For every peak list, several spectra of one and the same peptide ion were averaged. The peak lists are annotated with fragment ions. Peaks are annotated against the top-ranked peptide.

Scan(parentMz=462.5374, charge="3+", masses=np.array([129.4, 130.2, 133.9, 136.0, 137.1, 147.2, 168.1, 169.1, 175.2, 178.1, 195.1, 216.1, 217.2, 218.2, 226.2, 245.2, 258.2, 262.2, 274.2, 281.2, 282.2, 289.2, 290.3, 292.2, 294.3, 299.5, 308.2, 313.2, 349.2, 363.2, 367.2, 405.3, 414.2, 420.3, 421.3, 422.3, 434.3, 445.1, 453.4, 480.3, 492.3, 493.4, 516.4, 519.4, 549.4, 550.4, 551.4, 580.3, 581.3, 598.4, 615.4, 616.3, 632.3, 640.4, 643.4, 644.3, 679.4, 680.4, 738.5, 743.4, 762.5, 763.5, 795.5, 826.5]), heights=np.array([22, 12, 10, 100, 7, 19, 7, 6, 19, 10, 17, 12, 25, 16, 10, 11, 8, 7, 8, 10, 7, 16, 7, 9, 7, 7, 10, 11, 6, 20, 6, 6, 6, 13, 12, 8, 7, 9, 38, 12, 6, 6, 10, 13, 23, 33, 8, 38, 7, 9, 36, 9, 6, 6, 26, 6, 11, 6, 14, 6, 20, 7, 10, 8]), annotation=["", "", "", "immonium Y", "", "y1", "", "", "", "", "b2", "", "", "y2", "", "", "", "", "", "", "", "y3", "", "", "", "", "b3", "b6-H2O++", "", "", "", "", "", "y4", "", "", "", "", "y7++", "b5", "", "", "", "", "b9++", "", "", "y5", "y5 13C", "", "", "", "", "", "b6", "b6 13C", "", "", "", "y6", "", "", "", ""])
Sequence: GHLGDYYC(+57.02)MAAK, probability 99%
Modifications: carbamidomethylation on C8 | Molecular formula: C60H88N16O18S2 | Theoretical neutral mass: 1384.5904 Da | Matched intensity: 41% | Bond coverage: 9 of 11 | Order not shown by the fragments: G1-H2, G4-D5

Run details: organism=Zea mays. The data were collected using HCD fragmentation. Fragment m/z values are accurate only to about 0.5.